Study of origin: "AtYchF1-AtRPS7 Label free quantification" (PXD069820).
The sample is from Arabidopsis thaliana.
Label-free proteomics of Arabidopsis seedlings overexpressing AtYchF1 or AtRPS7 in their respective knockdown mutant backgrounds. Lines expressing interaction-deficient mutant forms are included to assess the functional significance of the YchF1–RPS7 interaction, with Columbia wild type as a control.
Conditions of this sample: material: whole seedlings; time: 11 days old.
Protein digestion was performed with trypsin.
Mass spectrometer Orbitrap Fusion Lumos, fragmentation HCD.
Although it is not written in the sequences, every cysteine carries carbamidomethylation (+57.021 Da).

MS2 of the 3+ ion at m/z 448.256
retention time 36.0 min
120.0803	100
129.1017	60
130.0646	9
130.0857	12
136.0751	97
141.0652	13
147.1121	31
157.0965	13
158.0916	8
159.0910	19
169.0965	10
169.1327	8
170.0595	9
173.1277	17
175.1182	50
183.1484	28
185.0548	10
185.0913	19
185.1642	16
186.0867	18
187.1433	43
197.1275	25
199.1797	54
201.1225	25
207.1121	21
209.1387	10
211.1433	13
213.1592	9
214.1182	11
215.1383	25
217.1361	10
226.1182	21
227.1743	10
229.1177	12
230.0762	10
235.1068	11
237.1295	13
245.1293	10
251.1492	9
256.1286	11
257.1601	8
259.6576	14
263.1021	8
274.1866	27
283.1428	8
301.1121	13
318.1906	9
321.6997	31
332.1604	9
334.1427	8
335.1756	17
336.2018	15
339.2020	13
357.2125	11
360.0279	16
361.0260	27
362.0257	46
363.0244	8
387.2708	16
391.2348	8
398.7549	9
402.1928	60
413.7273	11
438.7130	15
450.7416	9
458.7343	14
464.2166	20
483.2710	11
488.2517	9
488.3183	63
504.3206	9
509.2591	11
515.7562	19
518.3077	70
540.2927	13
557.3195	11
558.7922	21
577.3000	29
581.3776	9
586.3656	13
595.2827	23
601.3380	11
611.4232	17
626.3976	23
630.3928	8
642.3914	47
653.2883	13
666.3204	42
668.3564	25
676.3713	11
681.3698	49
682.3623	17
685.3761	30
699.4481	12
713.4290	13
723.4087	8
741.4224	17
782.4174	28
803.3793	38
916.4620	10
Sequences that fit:
  LIVTIHASFGER (99%)
PTMs: none; Elemental formula: C61H99N17O17; Bond coverage: 7 of 11; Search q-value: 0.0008; Measured neutral mass: 1341.746 Da
Labelled peaks: F immonium = 120.0803; y1-17 = 158.0916; y1 = 175.1182; a2 = 199.1797; b2 = 227.1743; y7(2+) = 402.1928; y8(2+) = 458.7343; y9(2+) = 509.2591; y10(2+) = 558.7922; y5 = 595.2827; y6 = 666.3204; y7 = 803.3793; y8 = 916.4620